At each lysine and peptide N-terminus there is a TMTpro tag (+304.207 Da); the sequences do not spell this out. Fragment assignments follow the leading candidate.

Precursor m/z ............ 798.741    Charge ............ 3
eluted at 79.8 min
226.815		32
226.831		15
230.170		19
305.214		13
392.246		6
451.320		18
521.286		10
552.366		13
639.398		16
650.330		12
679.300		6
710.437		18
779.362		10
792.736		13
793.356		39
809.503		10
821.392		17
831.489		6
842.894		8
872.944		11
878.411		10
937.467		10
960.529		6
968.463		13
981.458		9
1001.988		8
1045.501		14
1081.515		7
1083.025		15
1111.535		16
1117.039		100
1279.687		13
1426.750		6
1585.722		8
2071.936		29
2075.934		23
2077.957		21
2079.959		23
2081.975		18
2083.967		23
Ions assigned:
305.214,cleaved tag
392.246,b1+
451.320,y1+
521.286,b2+
552.366,y2+
639.398,y3+
650.330,b3+
710.437,y4+
792.736,prec-H2O+++
809.503,y5+
821.392,b5+
872.944,y13++
937.467,y14++
960.529,y6+
968.463,b6+
1001.988,y15++
1279.687,y9+
1426.750,y10+
1585.722,b11+
Candidates: {"SEEGNFFYGVEVASTK with a sodium ion in place of a proton (+21.982 Da) (unlocalised)": "90%"}
From protein: Major outer membrane protein (Bd0427, Q6MQN4) | Organism: Bdellovibrio bacteriovorus | Measured neutral mass: 2393.201 Da

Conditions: Proteins were digested with trypsin. The experiment used Orbitrap Fusion Lumos as its mass spectrometer.